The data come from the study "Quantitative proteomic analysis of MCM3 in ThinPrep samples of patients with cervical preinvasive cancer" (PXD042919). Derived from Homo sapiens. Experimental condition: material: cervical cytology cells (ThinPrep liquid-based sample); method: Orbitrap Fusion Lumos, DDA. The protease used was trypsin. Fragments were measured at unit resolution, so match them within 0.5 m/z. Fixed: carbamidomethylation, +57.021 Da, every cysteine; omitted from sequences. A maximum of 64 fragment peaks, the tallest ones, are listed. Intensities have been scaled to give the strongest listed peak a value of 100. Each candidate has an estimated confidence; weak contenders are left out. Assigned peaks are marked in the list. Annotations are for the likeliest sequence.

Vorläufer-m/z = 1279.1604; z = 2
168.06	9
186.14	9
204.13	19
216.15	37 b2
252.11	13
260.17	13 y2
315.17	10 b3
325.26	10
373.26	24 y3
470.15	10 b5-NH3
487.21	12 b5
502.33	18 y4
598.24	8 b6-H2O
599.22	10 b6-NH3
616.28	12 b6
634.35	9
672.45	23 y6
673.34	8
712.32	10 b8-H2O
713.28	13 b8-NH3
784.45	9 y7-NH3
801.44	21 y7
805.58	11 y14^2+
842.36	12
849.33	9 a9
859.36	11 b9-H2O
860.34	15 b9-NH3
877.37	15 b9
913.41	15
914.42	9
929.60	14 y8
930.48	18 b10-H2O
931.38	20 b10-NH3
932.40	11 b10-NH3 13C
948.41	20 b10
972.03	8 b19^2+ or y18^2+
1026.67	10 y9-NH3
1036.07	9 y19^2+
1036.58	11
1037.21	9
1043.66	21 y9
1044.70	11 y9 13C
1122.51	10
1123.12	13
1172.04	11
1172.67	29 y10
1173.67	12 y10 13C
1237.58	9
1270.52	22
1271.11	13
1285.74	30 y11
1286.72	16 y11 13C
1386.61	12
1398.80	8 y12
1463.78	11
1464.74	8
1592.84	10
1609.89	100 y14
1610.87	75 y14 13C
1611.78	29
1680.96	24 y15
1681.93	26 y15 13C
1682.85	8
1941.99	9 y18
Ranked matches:
1. TNVGDEGGFAPNILENKEGLELLK	99%
PTMs: none | Formula: C112H181N29O39 | Calculated mass: 2556.3071 Da | Mass error: -0.4 ppm | Explained intensity: 73% | Backbone bonds with an ion: 16 of 23 | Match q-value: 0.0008 | From protein: Alpha-enolase (ENO1, P06733) | Organism: Homo sapiens | Residues the ladder does not order: T1-N2, G4-D5, G7-F9, P11-N12, G19-L20, L23-K24